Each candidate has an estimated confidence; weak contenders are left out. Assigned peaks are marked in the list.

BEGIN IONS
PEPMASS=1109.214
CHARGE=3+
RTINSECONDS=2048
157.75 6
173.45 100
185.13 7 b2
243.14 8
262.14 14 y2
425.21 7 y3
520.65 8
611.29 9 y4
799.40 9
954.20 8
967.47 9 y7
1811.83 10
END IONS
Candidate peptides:
1. LASYLDKVQALEEANNDLENKIQDWYDK (possible, 60%)

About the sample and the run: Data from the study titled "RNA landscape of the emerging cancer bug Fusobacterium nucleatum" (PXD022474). Material from Fusobacterium nucleatum subsp. nucleatum ATCC 23726 was analysed. The study maps the RNA landscape of Fusobacterium nucleatum and tests the regulatory sRNA FoxI by proteomics. Total protein or outer membrane fractions were analysed from bacteria carrying an empty vector, a FoxI overexpression plasmid, or a plasmid expressing the mutant FoxI-3C, with a gel region of interest analysed. Digestion protease: trypsin. Fragmentation: HCD; instrument: Orbitrap Fusion.